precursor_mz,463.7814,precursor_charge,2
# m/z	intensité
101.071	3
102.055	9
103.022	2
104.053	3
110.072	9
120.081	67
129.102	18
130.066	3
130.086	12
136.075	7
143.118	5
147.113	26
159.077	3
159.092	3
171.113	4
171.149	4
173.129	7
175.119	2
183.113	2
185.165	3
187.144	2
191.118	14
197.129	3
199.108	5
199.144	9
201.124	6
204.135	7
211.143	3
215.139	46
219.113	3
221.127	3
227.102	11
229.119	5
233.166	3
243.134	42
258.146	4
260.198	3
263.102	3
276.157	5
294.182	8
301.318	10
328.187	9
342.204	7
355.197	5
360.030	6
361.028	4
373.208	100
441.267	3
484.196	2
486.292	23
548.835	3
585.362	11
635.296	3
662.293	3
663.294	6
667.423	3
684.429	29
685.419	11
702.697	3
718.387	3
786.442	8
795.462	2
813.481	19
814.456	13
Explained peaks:
147.113  y(1) +K
276.157  y(2) +E
373.208  y(3) +P
486.292  y(4) +L
585.362  y(5) +V
684.429  y(6) +V
243.134  b(2) +IE
342.204  b(3) +V
441.267  b(4) +V
129.102  y(1)-H2O
130.086  y(1)-NH3
258.146  y(2)-H2O
355.197  y(3)-H2O
795.462  y(7)-H2O
215.139  a(2)
171.149  int(VV-CO)
199.108  int(PE-CO)
199.144  int(VV)
201.124  int(EV-CO)
211.143  int(LP)
227.102  int(PE)
229.119  int(EV)
328.187  int(EVV)
102.055  E immonium
Peptide: IEVVLPEK
Posterior probability: 99%
Error: -0.2 ppm | Explained intensity: 59% | Backbone bonds with an ion: 6 of 7 | Protein match: Apoptosis-inducing factor 3 (Aifm3, Q3TY86) | Organism: Mus musculus | Observed mass: 925.548 Da | Residues whose order the peaks leave open: I1-E2

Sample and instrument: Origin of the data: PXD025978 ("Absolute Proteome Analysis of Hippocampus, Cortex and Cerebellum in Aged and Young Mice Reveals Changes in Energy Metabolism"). Sample source (organism): Mus musculus. Experimental condition: strain: C57BL/10J; extract: SDS lysate, MED FASP LysC and trypsin digest. The sample was digested using trypsin. Mass spectrometer: Q Exactive HF. Fragmentation method: HCD.